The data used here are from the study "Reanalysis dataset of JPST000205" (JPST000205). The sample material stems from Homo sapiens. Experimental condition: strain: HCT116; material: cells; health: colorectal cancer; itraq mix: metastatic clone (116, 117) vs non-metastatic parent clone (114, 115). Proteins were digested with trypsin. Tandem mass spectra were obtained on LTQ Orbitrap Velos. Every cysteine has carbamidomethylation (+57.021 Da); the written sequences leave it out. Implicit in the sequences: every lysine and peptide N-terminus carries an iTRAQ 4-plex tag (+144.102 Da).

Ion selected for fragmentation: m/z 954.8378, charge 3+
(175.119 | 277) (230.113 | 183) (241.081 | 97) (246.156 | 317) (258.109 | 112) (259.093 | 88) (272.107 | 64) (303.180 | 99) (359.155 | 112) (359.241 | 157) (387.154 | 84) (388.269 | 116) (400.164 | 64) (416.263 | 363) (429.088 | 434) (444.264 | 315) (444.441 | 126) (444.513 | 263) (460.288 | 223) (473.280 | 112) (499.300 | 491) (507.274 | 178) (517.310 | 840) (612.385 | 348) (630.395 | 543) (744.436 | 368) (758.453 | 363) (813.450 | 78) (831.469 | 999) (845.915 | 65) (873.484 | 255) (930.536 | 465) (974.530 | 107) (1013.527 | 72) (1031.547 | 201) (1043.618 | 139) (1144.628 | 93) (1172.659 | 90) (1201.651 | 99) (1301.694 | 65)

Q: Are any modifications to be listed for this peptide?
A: No modification to report.

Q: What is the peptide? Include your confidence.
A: GTITIQDTGIGMTQEELVSNLGTIAR
Match confidence: 90%
Lower-ranked matches: GTITIQDTGIGMTQEELVSNGLTIAR - 5%

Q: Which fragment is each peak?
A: 175.119 y1; 246.156 y2; 359.241 y3; 460.288 y4; 744.436 y7; 831.469 y8; 930.536 y9; 1043.618 y10; 1172.659 y11; 1301.694 y12; 303.180 b2; 416.263 b3; 517.310 b4; 630.395 b5; 758.453 b6; 873.484 b7; 974.530 b8; 1031.547 b9; 1144.628 b10; 1201.651 b11; 813.450 y8-H2O; 499.300 b4-H2O; 612.385 b5-H2O; 388.269 a3; 230.113 int. TQ; 241.081 int. EE-H2O; 258.109 int. QE; 259.093 int. EE; 359.155 int. TQE; 387.154 int. QEE

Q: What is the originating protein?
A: Heat shock protein 75 kDa, mitochondrial (TRAP1, Q12931), residues 152 to 177.

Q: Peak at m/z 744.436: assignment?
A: m/z 744.436 is assigned as y7, that is, the last 7 residues (NLGTIAR), charge 1+.

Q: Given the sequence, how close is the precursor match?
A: m/z (calc) = 954.8382; error = -0.4 ppm.